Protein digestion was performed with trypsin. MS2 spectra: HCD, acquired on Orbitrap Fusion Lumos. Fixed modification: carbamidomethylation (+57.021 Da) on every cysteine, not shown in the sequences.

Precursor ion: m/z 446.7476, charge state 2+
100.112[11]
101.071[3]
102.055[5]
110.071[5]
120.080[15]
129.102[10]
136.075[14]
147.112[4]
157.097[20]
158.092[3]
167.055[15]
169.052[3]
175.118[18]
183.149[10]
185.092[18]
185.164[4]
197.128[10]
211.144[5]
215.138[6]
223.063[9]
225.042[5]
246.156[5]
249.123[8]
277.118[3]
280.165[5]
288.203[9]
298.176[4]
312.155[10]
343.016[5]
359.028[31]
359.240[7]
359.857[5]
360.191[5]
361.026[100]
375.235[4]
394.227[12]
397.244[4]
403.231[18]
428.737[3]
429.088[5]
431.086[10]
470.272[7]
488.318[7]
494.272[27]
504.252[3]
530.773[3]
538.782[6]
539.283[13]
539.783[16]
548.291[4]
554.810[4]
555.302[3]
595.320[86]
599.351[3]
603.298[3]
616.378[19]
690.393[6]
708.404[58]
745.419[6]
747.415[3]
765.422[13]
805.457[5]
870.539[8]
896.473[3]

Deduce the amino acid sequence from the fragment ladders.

With a charge of 2+, the precursor at m/z 446.7476 amounts to 891.481 Da as a neutral molecule.

y ladder (C-terminus first), start = water + proton (19.018):
y1 175.118: +156.100 = R
y 494.272: +319.154 = maybe R + Y; order not shown
y 595.320: +101.048 = T
y 708.404: +113.084 = L/I
y 805.457: +97.053 = P
Subtracting the last y ion from MH+: 87.03 = S

b series, reading in from the N-terminus, initial value a proton (1.007):
b2 185.092: +184.085 = maybe P + S; order not shown
b3 298.176: +113.084 = L/I

From these steps alone: SPLT[319.154]R. Any L could be I.

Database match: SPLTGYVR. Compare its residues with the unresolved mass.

GYV weighs 319.153, for the gap of 319.154.
The whole peptide comes to 891.481 Da, against 891.481 measured.

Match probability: 0.99
Assignments: imm Y 136.075; a_2 157.097; y_1-NH3 158.092; y_1 175.118; b_2 185.092; b_3-H2O 280.165; b_3 298.176; y_7-H2O(2+) 394.227; y_7(2+) 403.231; y_4 494.272; y_5 595.320; y_6-H2O 690.393; y_6 708.404; y_7 805.457
Looks chimeric with: FEQLISR (2+), giving b_2 277.118; y_3 375.235; y_4 488.318; y_5 616.378; y_6 745.419